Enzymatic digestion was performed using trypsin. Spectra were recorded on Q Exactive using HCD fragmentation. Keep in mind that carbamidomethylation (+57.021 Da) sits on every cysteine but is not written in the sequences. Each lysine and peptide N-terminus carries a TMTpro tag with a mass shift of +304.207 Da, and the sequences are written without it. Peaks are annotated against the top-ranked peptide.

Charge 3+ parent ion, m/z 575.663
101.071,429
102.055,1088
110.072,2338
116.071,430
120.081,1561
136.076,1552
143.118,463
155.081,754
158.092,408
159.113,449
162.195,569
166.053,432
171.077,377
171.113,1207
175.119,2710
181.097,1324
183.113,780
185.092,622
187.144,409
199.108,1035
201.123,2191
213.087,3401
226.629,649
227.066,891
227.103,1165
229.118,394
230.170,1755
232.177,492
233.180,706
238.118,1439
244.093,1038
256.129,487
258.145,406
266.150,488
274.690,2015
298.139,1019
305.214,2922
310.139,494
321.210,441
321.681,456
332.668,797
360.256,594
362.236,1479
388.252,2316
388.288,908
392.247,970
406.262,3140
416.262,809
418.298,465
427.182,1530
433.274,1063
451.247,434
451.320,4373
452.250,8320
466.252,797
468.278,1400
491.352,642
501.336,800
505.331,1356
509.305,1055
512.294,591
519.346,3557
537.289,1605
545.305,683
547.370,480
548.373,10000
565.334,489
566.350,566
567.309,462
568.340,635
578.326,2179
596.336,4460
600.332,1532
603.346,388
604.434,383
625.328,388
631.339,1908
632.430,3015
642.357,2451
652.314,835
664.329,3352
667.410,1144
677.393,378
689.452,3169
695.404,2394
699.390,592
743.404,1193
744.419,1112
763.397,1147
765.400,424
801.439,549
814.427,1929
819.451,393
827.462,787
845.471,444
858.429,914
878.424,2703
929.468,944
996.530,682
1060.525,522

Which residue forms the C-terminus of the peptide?
Lysine (K)

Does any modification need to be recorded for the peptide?
Yes. Mods: oxidation on M1.

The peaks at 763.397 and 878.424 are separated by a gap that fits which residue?
A gap of 115.027 fits aspartate (D), residue mass 115.027.

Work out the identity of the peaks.
451.320 [y1 +K], 548.373 [y2 +P], 274.690 [y2(2+)], 452.250 [b1 +M(+15.99)], 664.329 [b3 +PD], 763.397 [b4 +V], 878.424 [b5 +D], 600.332 [b3-CH4SO], 814.427 [b5-CH4SO], 1060.525 [b7-H2O], 427.182 [internal-PDVD], 305.214 [tag ion]

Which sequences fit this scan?
M(+15.99)PDVDISVPK
Est. probability: 0.98
Other candidates: none close

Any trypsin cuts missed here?
Count: 0.

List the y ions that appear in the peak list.
y1 and y2.